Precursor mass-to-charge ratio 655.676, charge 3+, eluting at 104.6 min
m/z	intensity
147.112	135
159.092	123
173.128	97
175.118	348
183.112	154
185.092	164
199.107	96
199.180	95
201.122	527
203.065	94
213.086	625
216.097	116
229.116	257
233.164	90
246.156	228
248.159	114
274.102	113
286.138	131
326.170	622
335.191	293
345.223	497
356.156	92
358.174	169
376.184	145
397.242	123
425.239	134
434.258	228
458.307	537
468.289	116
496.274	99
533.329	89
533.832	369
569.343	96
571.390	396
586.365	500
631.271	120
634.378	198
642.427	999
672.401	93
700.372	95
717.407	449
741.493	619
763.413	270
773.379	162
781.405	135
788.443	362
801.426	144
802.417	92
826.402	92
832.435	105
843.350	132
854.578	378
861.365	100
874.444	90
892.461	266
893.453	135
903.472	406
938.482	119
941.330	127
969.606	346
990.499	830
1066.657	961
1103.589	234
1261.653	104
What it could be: {"EVFLSQSAISDAMQLVAR": 0.99}
Modified residues: none | Molecular formula: C85H141N23O28S | Calculated mass: 1964.0037 Da | Matched intensity: 37% | Bond coverage: 13 of 17 | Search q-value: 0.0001 | Residues whose order the peaks leave open: E1-V2, L4-Q6, S7-A8
Annotation: y1 at 175.118, a2 at 201.122, b2 at 229.116, y2 at 246.156, internal SDA at 274.102, y3 at 345.223, b3-H2O at 358.174, b3 at 376.184, y4 at 458.307, y5-NH3 at 569.343, y5 at 586.365, y6 at 717.407, b7-H2O at 773.379, y7 at 788.443, y8 at 903.472, y9 at 990.499, y10 at 1103.589, y12 at 1261.653
Probable co-eluting peptide: SGVPDLVALLAVR (2+, m/z 655.40): y5 at 571.390, y6 at 642.427, y7 at 741.493, y8 at 854.578, y9 at 969.606, y10 at 1066.657

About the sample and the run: The sample was taken from Rattus norvegicus. The study asks how the activated GLP-1 receptor in pancreatic beta cells links to mitochondrial remodelling. Anti-FLAG co-immunoprecipitates from rat INS-1 832/3 cells stably expressing SNAP/FLAG-tagged human GLP-1R were analysed by label-free LC-MS/MS to define receptor interactors under vehicle versus brief agonist stimulation. Sample details: material: beta cell line (insulinoma cells); extract: anti-FLAG co-immunoprecipitate, on-bead tryptic digest. Digestion was done with trypsin. Acquisition details: instrument Q Exactive, fragmentation HCD.